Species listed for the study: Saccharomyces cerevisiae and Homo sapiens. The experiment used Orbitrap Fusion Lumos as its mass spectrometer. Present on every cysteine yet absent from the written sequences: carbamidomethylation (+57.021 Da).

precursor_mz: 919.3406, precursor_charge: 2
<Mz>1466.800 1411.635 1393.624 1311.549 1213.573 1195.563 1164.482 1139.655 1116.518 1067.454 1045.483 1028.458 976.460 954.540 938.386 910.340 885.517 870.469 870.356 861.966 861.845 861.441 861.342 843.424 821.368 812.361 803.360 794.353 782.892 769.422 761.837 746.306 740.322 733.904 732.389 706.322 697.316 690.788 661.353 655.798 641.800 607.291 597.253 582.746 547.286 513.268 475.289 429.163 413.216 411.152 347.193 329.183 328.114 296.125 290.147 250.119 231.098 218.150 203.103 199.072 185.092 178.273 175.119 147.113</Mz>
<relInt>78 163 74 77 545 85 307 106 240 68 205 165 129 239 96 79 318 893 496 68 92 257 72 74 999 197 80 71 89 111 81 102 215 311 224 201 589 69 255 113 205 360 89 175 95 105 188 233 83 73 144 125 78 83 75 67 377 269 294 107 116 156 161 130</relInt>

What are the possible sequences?
TEES[+79.9663]PAS[+79.9663]DEAGEKEAK (confidence 0.99)

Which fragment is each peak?
- y12-H3PO4, 1213.573
- parent-H3PO4++, 870.356
- b2, 231.098
- y12-H3PO4++, 607.291
- a2, 203.103
- y2, 218.150
- y8, 861.441
- y6, 661.353
- y11-H3PO4, 1116.518
- b4-H3PO4, 429.163
- y7, 732.389
- y10-H3PO4, 1045.483
- y4, 475.289
- y3, 347.193
- y1, 147.113
- y9, 976.460
- y3-H2O, 329.183
- b6-H3PO4, 597.253
- parent-H2O++, 910.340
- y12, 1311.549
- y8-H2O, 843.424
- y13-H3PO4++, 690.788

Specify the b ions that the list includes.
b2.

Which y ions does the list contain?
y1, y2, y3, y4, y6, y7, y8, y9 and y12.

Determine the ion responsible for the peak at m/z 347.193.
You are looking at y3 at m/z 347.193, which corresponds to the last 3 residues (EAK), charge 1+.